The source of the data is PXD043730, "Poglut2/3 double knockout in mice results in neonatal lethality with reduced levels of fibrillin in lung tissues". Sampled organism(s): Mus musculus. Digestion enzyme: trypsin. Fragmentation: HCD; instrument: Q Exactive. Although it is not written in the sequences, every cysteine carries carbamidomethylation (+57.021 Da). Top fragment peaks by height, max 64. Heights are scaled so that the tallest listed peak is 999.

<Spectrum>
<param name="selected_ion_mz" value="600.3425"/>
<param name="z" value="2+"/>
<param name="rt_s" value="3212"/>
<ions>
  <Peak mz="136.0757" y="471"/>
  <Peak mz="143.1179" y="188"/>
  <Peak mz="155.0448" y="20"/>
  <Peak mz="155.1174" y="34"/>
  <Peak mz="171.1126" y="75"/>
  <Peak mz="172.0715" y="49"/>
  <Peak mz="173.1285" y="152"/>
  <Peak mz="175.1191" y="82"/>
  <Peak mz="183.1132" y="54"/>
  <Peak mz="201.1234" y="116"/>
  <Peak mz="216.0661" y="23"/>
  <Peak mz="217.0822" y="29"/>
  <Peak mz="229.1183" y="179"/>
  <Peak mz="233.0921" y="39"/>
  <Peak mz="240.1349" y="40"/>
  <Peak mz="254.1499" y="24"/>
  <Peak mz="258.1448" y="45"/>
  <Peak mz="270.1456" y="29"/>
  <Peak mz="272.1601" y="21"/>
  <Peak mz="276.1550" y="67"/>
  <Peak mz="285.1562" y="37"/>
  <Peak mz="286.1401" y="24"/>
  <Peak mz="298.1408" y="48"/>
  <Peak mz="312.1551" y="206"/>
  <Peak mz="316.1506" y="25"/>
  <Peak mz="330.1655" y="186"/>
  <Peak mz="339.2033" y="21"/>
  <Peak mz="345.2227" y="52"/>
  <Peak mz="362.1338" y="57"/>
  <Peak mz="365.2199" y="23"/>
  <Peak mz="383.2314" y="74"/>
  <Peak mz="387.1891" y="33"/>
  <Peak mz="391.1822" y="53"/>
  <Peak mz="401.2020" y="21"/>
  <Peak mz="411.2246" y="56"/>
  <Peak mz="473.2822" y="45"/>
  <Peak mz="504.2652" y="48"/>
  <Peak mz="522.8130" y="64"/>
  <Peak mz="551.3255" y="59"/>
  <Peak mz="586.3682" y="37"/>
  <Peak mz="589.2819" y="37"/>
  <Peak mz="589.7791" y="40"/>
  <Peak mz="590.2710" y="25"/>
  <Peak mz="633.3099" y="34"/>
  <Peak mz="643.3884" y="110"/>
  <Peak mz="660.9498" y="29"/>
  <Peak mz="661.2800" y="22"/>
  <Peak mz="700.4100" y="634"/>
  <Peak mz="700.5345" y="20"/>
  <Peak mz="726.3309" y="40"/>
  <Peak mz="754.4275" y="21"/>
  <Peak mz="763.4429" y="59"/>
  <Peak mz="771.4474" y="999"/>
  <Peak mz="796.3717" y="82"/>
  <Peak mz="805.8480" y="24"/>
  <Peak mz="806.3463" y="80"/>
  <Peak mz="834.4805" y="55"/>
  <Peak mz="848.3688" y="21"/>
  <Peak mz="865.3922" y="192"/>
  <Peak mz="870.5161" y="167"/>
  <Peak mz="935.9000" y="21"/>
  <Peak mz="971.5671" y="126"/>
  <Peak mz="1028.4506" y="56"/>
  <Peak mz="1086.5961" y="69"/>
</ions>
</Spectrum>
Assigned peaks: y1 +R (175.1191), y3 +GL (345.2227), y4 +Q (473.2822), y5 +L (586.3682), y6 +G (643.3884), y7 +G (700.4100), y8 +A (771.4474), y9 +V (870.5161), y10 +T (971.5671), y11 +D (1086.5961), b2 +LD (229.1183), b3 +T (330.1655), y8-NH3 (754.4275), b3-H2O (312.1551), b4-H2O (411.2246), a2 (201.1234), int. VA-CO (143.1179), int. VA (171.1126), int. DT (217.0822), int. TVA-H2O (254.1499), int. TVA (272.1601), int. VAGG (285.1562), int. DTV-H2O (298.1408), int. DTV (316.1506), int. DTVA (387.1891)
Peptide candidates:
1) LDTVAGGLQGLR [confident]
Modified residues: none | Elemental formula: C51H90N16O17 | Calculated mass: 1198.6670 Da | Precursor error: +2.9 ppm | Cleavages seen: 10 of 11 | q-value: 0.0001 | Source protein: EMILIN-1 (Emilin1, Q99K41) | Protein positions: 738-749 | Measured neutral mass: 1198.670 Da | Order not shown by the fragments: G10-L11